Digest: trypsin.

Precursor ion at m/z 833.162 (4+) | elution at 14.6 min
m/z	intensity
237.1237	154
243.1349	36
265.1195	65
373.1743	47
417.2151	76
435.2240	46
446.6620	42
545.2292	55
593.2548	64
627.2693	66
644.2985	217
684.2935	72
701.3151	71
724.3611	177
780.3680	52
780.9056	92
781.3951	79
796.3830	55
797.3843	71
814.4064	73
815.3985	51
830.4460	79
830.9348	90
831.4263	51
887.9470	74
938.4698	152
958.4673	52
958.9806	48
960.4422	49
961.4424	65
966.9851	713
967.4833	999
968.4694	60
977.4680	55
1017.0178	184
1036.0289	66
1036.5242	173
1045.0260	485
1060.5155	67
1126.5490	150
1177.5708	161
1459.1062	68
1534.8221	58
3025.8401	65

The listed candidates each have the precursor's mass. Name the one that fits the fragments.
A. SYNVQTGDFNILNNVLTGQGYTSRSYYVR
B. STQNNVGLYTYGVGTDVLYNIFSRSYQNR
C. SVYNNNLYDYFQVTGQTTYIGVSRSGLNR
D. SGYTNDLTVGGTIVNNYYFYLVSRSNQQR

B. Matched ions (b and y): 0 for A, 14 for B, 0 for C and 1 for D.

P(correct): 99%
Ion assignments: y16²⁺ isotope (967.4833), y16²⁺ (966.9851), y18²⁺ (1045.0260), b6 (644.2985), y11²⁺ (724.3611), y18-NH3²⁺ (1036.5242), int YT-CO (237.1237), y15²⁺ (938.4698), y19²⁺ (1126.5490), y12²⁺ (780.9056), y13²⁺ (830.4460), y3 (417.2151), y14²⁺ (887.9470), b8 (814.4064), b7-NH3 (684.2935), b7 (701.3151), b8-NH3 (797.3843), b10-H2O (1060.5155), b6-NH3 (627.2693), y18-H2O²⁺ (1036.0289), int YT (265.1195), b9 (977.4680), b5 (545.2292), b8-H2O (796.3830), y16-NH3²⁺ (958.4673), b9-NH3 (960.4422), int VGTD (373.1743), int GLYT (435.2240)